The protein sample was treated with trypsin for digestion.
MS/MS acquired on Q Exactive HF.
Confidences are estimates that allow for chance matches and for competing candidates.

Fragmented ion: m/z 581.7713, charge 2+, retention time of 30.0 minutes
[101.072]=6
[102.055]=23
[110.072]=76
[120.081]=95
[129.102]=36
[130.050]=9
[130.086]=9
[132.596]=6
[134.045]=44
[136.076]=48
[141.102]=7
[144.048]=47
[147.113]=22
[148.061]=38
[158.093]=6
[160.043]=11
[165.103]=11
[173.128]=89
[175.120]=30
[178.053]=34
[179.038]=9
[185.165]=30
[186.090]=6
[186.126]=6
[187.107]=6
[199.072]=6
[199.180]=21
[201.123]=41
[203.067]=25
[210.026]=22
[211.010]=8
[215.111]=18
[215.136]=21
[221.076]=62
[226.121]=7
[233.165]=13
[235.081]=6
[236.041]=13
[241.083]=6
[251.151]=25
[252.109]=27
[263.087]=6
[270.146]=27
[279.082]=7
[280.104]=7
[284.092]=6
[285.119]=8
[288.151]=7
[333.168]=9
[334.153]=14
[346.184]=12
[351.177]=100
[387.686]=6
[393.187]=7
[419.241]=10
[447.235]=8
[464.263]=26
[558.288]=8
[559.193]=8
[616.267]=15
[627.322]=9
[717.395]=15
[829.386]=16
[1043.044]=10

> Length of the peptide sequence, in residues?
10 amino acid residues.

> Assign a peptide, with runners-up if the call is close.
VNHLYSDLSD
Probability correct: 99%

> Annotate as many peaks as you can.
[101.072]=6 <?>
[102.055]=23 <?>
[110.072]=76 <immonium H>
[120.081]=95 <?>
[129.102]=36 <?>
[130.050]=9 <?>
[130.086]=9 <?>
[132.596]=6 <?>
[134.045]=44 <y1>
[136.076]=48 <immonium Y>
[141.102]=7 <?>
[144.048]=47 <?>
[147.113]=22 <?>
[148.061]=38 <?>
[158.093]=6 <?>
[160.043]=11 <?>
[165.103]=11 <?>
[173.128]=89 <?>
[175.120]=30 <?>
[178.053]=34 <?>
[179.038]=9 <?>
[185.165]=30 <?>
[186.090]=6 <?>
[186.126]=6 <a2>
[187.107]=6 <?>
[199.072]=6 <?>
[199.180]=21 <?>
[201.123]=41 <?>
[203.067]=25 <y2-18>
[210.026]=22 <?>
[211.010]=8 <?>
[215.111]=18 <?>
[215.136]=21 <?>
[221.076]=62 <y2>
[226.121]=7 <?>
[233.165]=13 <?>
[235.081]=6 <?>
[236.041]=13 <?>
[241.083]=6 <?>
[251.151]=25 <?>
[252.109]=27 <?>
[263.087]=6 <?>
[270.146]=27 <?>
[279.082]=7 <?>
[280.104]=7 <?>
[284.092]=6 <?>
[285.119]=8 <?>
[288.151]=7 <?>
[333.168]=9 <b3-18>
[334.153]=14 <b3-17>
[346.184]=12 <?>
[351.177]=100 <b3>
[387.686]=6 <?>
[393.187]=7 <?>
[419.241]=10 <?>
[447.235]=8 <b4-17>
[464.263]=26 <b4>
[558.288]=8 <?>
[559.193]=8 <?>
[616.267]=15 <?>
[627.322]=9 <b5>
[717.395]=15 <?>
[829.386]=16 <b7>
[1043.044]=10 <?>

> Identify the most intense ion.
At m/z 351.177: b3, corresponding to the first 3 residues (VNH), charge 1+.